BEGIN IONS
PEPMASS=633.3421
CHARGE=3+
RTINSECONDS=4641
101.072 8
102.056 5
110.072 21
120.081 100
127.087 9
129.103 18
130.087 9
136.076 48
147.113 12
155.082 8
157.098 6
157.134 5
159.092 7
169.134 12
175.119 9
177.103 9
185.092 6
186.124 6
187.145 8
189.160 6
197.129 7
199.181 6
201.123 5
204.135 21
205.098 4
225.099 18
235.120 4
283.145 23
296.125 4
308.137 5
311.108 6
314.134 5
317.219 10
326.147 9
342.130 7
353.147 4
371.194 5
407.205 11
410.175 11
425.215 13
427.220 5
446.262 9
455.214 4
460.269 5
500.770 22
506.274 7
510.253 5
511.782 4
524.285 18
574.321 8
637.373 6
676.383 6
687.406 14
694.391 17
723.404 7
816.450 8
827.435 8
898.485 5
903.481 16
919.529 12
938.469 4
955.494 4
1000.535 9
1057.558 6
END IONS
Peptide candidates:
1. SHTVVIGFGPSELQELGK 99%
Modified residues: none
Monoisotopic mass: 1896.9945 Da
Matched intensity: 69%
Cleavages seen: 16 of 17
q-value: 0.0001
Protein: Outer kinetochore KNL1 complex subunit KNL1 (KNL1, Q8NG31)
What each peak is: 101.072 [immonium Q]; 102.056 [immonium E]; 110.072 [immonium H]; 120.081 [immonium F]; 127.087 [GP-CO internal]; 129.103 [y1-H2O]; 130.087 [y1-NH3]; 147.113 [y1]; 155.082 [GP internal]; 157.098 [PS-CO internal]; 177.103 [GF-CO internal]; 185.092 [PS internal]; 186.124 [y2-H2O]; 201.123 [TV internal]; 204.135 [y2]; 205.098 [GF internal]; 225.099 [b2]; 296.125 [PSE-H2O internal]; 308.137 [b3-H2O]; 314.134 [PSE internal]; 317.219 [y3]; 326.147 [b3]; 371.194 [ELQ internal]; 407.205 [b4-H2O]; 425.215 [b4]; 427.220 [PSEL internal]; 446.262 [y4]; 500.770 [y9^2]; 506.274 [b5-H2O]; 524.285 [b5]; 574.321 [y5]; 637.373 [b6]; 676.383 [b7-H2O]; 687.406 [y6]; 694.391 [b7]; 816.450 [y7]; 898.485 [b9]; 903.481 [y8]; 1000.535 [y9]; 1057.558 [y10]

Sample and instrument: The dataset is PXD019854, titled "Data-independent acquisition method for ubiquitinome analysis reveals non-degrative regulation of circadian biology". The sample comes from Homo sapiens. The sample: strain: U2OS; material: cells; treatment: MG132 (proteasome inhibitor); dose: 10 µM; time: 4 h; medium: DMEM with 10% fetal bovine serum; extract: diGly (K-ε-GG) antibody enrichment; fraction: pool P1. enzyme=trypsin. The mass spectrometer used was Q Exactive, with HCD as the fragmentation method.